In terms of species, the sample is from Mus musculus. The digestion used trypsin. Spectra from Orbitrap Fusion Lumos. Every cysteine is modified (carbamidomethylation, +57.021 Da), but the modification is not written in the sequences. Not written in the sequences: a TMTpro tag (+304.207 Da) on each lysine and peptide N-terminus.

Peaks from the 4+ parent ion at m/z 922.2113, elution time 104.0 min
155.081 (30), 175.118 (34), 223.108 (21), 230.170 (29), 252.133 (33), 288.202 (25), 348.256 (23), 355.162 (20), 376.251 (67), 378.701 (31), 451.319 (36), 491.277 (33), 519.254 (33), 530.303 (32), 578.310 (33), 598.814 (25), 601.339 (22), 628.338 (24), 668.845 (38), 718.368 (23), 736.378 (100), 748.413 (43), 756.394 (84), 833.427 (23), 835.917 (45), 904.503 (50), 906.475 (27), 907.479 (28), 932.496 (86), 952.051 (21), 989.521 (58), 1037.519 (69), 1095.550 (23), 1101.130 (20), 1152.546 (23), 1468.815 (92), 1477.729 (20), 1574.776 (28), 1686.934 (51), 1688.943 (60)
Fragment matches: no ion series assigned
Best hit: unknown